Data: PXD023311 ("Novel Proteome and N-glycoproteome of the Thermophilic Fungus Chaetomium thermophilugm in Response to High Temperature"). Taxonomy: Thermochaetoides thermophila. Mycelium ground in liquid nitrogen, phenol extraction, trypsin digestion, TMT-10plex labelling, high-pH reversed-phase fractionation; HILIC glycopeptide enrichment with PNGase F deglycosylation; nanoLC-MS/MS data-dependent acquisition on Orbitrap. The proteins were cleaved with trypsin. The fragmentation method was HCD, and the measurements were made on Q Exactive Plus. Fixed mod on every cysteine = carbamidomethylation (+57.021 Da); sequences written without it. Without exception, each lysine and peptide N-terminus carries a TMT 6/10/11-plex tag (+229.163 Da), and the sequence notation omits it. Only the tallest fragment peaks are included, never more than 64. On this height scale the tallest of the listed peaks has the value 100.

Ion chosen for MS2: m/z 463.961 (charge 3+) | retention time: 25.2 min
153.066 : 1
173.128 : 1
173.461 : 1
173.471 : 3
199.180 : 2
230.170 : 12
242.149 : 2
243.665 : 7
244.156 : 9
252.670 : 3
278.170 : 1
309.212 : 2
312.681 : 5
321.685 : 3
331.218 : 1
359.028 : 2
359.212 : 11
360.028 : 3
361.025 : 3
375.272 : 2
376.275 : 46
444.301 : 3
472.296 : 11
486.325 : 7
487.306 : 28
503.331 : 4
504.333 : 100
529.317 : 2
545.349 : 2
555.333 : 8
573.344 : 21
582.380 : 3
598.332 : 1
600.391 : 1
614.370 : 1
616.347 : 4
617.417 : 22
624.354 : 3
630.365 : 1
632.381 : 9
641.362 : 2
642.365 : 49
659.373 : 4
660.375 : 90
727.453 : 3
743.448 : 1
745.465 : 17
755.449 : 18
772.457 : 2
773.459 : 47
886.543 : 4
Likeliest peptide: ELTSLIQK
Match confidence: 0.99
Modifications: only the fixed ones | Chemical formula: C57[13C]8H114N12[15N]2O18 | Monoisotopic mass: 1388.8645 Da | Intensity explained: 89% | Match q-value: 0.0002 | Species: Chaetomium thermophilum | Neutral mass: 1388.861 Da | Residues whose order the peaks leave open: none
Marked peaks: 230.170: cleaved tag, 242.149: internal IQ, 244.156: y(2)-NH3++, 252.670: y(2)++, 309.212: y(3)++, 331.218: a(1), 359.212: b(1), 376.275: y(1), 444.301: a(2), 472.296: b(2), 486.325: y(2)-H2O, 487.306: y(2)-NH3, 504.333: y(2), 545.349: a(3), 555.333: b(3)-H2O, 573.344: b(3), 600.391: y(3)-NH3, 617.417: y(3), 632.381: a(4), 642.365: b(4)-H2O, 660.375: b(4), 745.465: a(5), 755.449: b(5)-H2O, 773.459: b(5), 886.543: b(6)